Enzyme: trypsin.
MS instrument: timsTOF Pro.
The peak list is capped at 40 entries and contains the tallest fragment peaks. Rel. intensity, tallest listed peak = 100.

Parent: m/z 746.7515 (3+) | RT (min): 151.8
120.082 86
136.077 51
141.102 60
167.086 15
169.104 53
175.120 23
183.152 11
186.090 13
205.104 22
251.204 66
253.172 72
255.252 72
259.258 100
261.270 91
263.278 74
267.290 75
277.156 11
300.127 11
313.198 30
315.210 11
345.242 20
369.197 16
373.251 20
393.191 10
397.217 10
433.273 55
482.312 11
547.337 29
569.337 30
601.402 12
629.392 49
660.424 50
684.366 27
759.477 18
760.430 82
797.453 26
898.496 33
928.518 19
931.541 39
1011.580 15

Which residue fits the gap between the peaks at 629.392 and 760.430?
Difference 131.038, in line with methionine (M) (residue mass 131.040).

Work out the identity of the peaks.
y1 (175.120) | b1 (433.273) | y4 (482.312) | y5 (569.337) | a3 (601.402) | b3 (629.392) | y6 (684.366) | b4 (760.430) | y7 (797.453) | y8 (898.496) | b6 (928.518) | y9 (1011.580)

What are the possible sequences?
[TMTpro]-QPVMPAVEALTLDSPPLR
Est. probability: 0.99